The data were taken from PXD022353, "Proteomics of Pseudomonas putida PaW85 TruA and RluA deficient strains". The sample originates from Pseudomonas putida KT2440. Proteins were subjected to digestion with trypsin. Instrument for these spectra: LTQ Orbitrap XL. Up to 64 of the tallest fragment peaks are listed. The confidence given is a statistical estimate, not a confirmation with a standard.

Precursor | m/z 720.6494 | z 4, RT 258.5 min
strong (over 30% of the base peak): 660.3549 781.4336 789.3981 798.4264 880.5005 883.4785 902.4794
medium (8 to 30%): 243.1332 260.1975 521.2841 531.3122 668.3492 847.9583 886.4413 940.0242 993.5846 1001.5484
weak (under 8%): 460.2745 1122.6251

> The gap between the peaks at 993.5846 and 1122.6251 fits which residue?
Gap 129.0405: glutamate (E), residue mass 129.0426.

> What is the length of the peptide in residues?
Residues: 26.

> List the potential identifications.
1. LGHNVFIVIEKESEVALVIEEAAELK (high, 99%)

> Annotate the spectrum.
y7 (789.40), y8 (902.48), b16^2+ (883.48), y6 (660.35), b8 (880.50), b7 (781.43), b14^2+ (798.43), b17^2+ (940.02), b15^2+ (847.96), y9 (1001.55), y5 (531.31), b5 (521.28), b6 (668.35), b9 (993.58), y2 (260.20), int. IE (243.13), y4 (460.27), b10 (1122.63)

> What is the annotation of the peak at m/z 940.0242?
It is b17^2+ at m/z 940.0242: the first 17 residues (LGHNVFIVIEKESEVAL), charge 2+.

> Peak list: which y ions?
y2, y4, y5, y6, y7, y8 and y9.